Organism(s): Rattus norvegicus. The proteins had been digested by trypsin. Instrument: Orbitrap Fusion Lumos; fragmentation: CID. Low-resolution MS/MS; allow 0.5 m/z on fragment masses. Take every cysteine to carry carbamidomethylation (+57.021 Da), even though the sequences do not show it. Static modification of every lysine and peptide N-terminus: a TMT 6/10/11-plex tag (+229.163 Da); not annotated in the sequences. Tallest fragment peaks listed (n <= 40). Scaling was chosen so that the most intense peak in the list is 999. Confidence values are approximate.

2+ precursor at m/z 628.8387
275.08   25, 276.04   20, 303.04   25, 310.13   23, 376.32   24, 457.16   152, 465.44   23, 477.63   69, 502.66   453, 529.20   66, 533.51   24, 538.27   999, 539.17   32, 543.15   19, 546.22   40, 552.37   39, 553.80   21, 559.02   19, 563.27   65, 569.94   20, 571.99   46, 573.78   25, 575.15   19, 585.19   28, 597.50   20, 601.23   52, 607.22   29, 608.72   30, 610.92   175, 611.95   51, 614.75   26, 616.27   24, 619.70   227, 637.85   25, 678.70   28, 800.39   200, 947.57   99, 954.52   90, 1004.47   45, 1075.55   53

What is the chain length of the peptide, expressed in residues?
10 residues.

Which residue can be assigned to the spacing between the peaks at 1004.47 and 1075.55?
The interval measures 71.08 and matches alanine (A), residue mass 71.04.

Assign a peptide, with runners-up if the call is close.
ALETGVFGAY
ID confidence: 0.99

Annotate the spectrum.
y3 +GAY 310.13; y4 +F 457.16; b6 800.39; b7 +F 947.57; b8 +G 1004.47; b9 +A 1075.55; a4 616.27; prec-H2O^2+ 619.70

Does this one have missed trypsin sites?
No, none.